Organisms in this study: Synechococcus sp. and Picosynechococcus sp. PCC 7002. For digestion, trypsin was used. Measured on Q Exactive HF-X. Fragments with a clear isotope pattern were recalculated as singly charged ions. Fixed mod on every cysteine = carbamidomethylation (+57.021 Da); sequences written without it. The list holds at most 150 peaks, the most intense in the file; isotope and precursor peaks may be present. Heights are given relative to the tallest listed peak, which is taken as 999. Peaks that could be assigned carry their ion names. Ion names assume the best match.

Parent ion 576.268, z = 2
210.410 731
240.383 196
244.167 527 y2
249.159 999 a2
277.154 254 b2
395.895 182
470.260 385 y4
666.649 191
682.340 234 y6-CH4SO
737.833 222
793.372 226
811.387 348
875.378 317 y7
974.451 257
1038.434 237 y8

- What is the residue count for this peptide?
  Peptide length = 9 residues.

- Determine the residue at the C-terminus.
  Lysine, K.

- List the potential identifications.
  LYEEM(ox)PEPK [99%]

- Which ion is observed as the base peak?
  The annotation at m/z 249.159 is a2, which stands for the first 2 residues (LY), charge 1+, minus CO.

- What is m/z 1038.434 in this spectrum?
  That's y8 at m/z 1038.434, in other words the last 8 residues (YEEMPEPK), charge 1+.

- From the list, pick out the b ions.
  b2.

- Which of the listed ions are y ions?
  y2, y4, y7 and y8.